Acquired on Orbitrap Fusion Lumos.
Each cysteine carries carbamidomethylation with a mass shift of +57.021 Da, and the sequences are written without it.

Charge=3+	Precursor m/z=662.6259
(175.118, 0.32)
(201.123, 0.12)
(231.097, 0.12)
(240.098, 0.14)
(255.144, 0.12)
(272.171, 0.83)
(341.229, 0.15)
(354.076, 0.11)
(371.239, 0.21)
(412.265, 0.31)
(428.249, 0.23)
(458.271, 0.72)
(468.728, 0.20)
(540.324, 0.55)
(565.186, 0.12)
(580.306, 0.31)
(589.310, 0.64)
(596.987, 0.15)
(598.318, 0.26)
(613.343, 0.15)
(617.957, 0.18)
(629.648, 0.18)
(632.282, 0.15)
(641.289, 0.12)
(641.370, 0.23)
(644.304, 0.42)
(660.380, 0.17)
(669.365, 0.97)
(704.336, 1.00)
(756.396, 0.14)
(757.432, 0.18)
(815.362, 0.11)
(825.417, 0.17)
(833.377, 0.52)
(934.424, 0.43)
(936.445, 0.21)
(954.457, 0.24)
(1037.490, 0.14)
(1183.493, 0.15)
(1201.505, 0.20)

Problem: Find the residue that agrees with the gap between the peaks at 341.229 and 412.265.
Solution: Observed difference: 71.036. Matching residue: alanine (A). Residue mass: 71.037.

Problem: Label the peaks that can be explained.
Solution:
ion	m/z
y1	175.118
y2	272.171
y3	371.239
y4	458.271
y5	589.310
y6	704.336
y7	833.377
y8	934.424
b3	341.229
b4	412.265
b5	540.324
b6	669.365
b7	756.396
y2-NH3	255.144
y7-H2O	815.362
b8-H3PO4	825.417
b9-H3PO4	954.457
a6	641.370
int ET	231.097

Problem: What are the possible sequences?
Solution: RLAAQESS[Phospho]ETEDMSVPR
P(correct): 85%
Other contenders: RLAAQES[Phospho]SETEDMSVPR, 10%
Positional isomers that this scan does not fully resolve.

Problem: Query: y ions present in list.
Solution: y1, y2, y3, y4, y5, y6, y7 and y8.

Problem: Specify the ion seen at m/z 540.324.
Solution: Peak m/z 540.324 -> b5: the first 5 residues (RLAAQ), charge 1+.

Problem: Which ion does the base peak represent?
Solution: Assignment for m/z 704.336: y6, i.e. the last 6 residues (DMSVPR), charge 1+.